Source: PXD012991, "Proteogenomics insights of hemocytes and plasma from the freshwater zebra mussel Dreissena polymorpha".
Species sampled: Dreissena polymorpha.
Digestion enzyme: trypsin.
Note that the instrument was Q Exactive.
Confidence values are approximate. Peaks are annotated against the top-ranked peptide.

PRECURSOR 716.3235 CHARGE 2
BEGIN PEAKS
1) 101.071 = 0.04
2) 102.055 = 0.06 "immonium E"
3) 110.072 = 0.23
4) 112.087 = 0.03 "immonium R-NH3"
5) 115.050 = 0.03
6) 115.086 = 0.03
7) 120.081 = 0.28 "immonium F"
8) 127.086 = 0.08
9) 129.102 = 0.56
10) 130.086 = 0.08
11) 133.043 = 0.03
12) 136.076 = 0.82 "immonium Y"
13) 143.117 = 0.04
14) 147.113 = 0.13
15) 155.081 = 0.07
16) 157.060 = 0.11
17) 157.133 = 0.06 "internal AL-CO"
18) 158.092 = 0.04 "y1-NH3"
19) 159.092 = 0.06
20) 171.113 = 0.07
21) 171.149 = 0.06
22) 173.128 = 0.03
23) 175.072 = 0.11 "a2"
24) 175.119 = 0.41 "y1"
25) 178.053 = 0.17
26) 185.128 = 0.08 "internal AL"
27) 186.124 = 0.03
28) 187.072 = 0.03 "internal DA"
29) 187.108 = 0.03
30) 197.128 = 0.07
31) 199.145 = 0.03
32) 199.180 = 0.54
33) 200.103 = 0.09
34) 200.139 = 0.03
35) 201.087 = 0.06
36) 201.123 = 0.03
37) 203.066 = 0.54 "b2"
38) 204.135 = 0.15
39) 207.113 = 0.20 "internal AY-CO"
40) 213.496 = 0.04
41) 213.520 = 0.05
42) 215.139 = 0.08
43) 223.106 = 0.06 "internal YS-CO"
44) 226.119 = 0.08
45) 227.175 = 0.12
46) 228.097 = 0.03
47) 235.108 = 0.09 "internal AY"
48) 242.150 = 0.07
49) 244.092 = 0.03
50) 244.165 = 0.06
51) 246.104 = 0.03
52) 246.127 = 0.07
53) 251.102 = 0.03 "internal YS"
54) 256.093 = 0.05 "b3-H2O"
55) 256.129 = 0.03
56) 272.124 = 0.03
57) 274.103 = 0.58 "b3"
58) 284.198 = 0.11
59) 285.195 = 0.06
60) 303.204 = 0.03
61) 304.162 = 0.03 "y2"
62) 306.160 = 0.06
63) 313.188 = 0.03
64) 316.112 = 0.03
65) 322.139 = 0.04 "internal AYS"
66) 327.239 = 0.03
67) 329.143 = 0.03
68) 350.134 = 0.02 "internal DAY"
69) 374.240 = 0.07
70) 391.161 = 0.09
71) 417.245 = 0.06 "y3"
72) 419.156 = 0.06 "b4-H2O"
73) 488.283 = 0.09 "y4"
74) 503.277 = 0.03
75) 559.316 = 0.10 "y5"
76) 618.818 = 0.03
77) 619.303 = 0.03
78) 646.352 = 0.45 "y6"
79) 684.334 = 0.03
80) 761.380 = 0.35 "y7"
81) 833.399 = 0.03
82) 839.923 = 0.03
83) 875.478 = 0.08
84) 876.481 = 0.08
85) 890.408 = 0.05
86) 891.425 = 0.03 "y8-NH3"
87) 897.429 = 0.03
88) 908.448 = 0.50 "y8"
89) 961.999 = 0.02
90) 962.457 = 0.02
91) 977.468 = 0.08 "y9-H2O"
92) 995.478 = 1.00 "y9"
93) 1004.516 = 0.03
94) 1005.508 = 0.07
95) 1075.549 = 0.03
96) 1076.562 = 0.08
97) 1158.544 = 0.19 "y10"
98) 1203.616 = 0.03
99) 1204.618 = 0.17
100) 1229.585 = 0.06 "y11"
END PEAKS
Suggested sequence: SDAYSFDSAALER (near certain)
Modifications: none | Monoisotopic mass: 1430.6314 Da | Mass error: +0.7 ppm | Share of listed intensity explained: 57% | Backbone bonds with an ion: 11 of 12 | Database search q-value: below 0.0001 | Protein match: AAA+ ATPase domain-containing protein (DPMN_129490, A0A9D4JYB0) | Location: 40-52 | Precursor neutral mass: 1430.632 Da
Probably co-isolated: LIGAAEATSIEAVGK [z=2] - y1 147.11, y2 204.14, b2 227.18, b3 284.20, y3 303.20, y4 374.24, y9 875.48, y13 1203.62